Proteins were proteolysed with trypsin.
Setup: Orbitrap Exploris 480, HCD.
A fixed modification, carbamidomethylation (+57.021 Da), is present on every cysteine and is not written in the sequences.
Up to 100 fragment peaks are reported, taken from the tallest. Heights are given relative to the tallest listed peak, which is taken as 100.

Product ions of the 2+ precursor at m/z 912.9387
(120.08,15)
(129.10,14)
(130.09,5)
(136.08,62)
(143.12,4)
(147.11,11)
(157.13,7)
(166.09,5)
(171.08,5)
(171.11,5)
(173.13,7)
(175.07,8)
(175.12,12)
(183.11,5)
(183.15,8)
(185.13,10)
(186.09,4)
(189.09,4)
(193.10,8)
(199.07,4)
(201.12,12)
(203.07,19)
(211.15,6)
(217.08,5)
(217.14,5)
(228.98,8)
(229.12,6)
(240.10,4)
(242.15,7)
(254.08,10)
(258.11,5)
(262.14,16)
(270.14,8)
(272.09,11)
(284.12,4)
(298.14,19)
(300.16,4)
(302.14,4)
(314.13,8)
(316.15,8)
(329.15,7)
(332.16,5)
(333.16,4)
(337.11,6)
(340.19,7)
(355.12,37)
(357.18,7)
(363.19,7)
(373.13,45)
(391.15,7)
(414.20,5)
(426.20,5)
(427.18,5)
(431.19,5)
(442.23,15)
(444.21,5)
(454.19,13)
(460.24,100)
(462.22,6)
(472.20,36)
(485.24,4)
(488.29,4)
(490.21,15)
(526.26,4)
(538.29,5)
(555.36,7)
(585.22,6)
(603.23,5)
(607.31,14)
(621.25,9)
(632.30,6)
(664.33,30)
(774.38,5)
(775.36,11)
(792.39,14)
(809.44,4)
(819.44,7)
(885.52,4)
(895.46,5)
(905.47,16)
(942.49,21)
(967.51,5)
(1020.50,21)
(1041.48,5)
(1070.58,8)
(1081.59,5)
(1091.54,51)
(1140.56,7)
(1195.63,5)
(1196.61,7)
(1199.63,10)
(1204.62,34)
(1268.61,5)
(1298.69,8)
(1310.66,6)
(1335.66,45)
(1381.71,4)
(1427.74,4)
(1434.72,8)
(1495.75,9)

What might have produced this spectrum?
N[Deamidated]SSTVMIADIQGFPTDK
Chance of being right: 0.99

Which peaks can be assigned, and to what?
[(120.08, "immonium F"), (129.10, "y1-H2O+"), (130.09, "y1-NH3+"), (147.11, "y1+"), (157.13, "internal IA-CO"), (171.08, "internal ST-H2O"), (173.13, "internal TV-CO"), (175.07, "a2+"), (183.11, "internal TV-H2O"), (185.13, "internal IA"), (186.09, "internal QG"), (189.09, "internal ST"), (199.07, "internal TD-H2O"), (201.12, "internal TV"), (203.07, "b2+"), (217.08, "internal TD"), (229.12, "internal DI"), (242.15, "internal IQ"), (262.14, "y2+"), (272.09, "b3-H2O+"), (300.16, "internal IAD"), (314.13, "internal PTD"), (332.16, "internal TVM"), (333.16, "internal QGF"), (357.18, "internal DIQ"), (363.19, "y3+"), (373.13, "b4-H2O+"), (391.15, "b4+"), (414.20, "internal DIQG"), (431.19, "internal MIAD"), (442.23, "y4-H2O+"), (460.24, "y4+"), (462.22, "a5+"), (472.20, "b5-H2O+"), (490.21, "b5+"), (607.31, "y5+"), (621.25, "b6+"), (664.33, "y6+"), (774.38, "y7-H2O+"), (775.36, "y7-NH3+"), (792.39, "y7+"), (905.47, "y8+"), (1020.50, "y9+"), (1091.54, "y10+"), (1204.62, "y11+"), (1335.66, "y12+"), (1434.72, "y13+")]

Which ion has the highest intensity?
That's y4+ at m/z 460.24, in other words the last 4 residues (PTDK), charge 1+.

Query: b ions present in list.
b2, b4, b5 and b6.

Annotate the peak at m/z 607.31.
m/z: 607.31 | Ion: y5+ | Description: the last 5 residues (FPTDK), charge 1+